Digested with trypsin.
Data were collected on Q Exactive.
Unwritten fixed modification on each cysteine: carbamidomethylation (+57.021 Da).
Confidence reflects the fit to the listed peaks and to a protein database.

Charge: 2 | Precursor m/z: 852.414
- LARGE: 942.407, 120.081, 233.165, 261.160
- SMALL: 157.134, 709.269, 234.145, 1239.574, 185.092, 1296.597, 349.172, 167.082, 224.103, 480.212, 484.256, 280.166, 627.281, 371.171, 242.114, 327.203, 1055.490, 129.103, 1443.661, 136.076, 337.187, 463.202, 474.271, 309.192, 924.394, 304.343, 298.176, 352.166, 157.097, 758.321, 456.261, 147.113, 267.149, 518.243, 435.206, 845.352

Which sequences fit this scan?
IFFGPSIPSMFMDSK (0.99)

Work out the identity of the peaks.
120.081  immonium F
129.103  y1-H2O
147.113  y1
157.097  int. PS-CO
167.082  int. PS-H2O
185.092  int. PS
224.103  int. GPS-H2O
233.165  a2
234.145  y2
242.114  int. GPS
261.160  b2
280.166  int. PSI-H2O
298.176  int. PSI
349.172  y3
352.166  int. FFG
463.202  int. PSMF
480.212  y4
627.281  y5
709.269  int. PSMFMD
758.321  y6
845.352  y7
924.394  y8-H2O
942.407  y8
1055.490  y9
1239.574  y11
1296.597  y12
1443.661  y13

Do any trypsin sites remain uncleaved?
No site was missed.

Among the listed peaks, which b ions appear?
b2.

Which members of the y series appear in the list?
y1, y2, y3, y4, y5, y6, y7, y8, y9, y11, y12 and y13.